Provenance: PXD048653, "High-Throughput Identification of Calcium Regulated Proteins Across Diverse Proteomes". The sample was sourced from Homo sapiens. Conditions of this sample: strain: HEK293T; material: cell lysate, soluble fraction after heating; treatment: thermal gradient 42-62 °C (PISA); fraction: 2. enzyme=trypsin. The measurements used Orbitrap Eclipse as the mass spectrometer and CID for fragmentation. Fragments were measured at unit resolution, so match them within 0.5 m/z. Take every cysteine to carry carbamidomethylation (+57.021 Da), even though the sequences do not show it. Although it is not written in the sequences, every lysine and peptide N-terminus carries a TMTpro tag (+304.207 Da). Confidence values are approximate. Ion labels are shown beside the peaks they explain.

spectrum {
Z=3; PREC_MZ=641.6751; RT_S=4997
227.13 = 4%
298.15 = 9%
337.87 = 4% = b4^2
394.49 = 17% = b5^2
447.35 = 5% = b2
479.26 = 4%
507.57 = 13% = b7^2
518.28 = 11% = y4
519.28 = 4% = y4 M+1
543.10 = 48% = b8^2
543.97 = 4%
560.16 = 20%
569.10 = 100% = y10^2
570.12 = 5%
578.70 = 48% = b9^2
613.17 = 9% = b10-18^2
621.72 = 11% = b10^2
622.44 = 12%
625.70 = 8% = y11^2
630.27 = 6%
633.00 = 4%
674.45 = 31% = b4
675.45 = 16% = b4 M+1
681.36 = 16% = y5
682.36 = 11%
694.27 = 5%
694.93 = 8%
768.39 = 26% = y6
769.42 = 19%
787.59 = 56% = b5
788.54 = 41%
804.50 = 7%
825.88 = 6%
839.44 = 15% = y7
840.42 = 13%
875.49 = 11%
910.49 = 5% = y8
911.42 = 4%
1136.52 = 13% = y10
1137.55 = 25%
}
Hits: {"AALNLPEAASYDEVR": "99%"}
PTMs: only the fixed ones; Calculated monoisotopic mass: 1922.0070 Da; Precursor error: -1.8 ppm; Bonds covered: 8 of 14; Precursor neutral mass: 1922.003 Da